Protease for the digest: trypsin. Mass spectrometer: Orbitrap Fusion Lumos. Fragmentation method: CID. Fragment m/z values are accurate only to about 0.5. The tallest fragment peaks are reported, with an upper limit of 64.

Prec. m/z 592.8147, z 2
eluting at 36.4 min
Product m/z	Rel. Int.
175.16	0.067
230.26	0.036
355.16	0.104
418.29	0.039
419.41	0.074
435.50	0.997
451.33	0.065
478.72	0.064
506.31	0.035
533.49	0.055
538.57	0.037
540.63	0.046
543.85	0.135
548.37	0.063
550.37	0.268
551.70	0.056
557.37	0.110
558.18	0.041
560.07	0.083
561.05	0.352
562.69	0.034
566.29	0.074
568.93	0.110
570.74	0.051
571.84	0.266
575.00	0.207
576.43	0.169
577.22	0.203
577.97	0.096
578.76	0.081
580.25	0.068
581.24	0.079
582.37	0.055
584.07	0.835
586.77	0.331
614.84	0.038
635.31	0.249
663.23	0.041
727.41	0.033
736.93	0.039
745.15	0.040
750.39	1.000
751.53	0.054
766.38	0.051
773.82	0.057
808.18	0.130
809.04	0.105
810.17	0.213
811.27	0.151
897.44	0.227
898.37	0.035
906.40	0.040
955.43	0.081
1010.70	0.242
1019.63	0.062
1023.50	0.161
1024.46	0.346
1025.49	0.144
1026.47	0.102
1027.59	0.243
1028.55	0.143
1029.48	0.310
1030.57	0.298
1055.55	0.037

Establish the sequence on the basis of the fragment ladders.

A precursor at m/z 592.8147 with charge 2+ means a neutral mass of 1183.615 Da.

y ions read from the C-terminal end; the starting point is water plus a proton (19.018):
y1 175.16: +156.14 = R
y3 435.50: +260.34 = a gap consistent with E + M, or F + L/I, or L/I + M(+15.99), or P + Y
y4 550.37: +114.87 = D
y6 766.38: +216.01 = a gap consistent with D + T, or E + S
Beyond the last y ion, up to the whole peptide (MH+): 418.24 = N with the terminal +304.21

We read the b series from the N-terminus, starting from a proton (1.007):
b1 419.41: +418.40 = N with the terminal +304.21
b2 506.31: +86.90 = S
b3 635.31: +129.00 = E
b4 750.39: +115.08 = D
b5 897.44: +147.05 = F
b6 1010.70: +113.26 = L/I
MH+ - H2O - last b ion: 155.91 = R

Match: (tmtpro)-NSEDFIR, calculated mass 1183.616 Da. The masses do not tell L from I, so that choice is not read from the ladders.

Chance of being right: 95%
Assigned peaks: 175.16 [y1], 418.29 [y3-NH3], 419.41 [b1], 435.50 [y3], 506.31 [b2], 550.37 [y4], 584.07 [parent-H2O^2], 635.31 [b3], 750.39 [b4], 751.53 [b4 13C], 766.38 [y6], 897.44 [b5], 898.37 [b5 13C], 1010.70 [b6]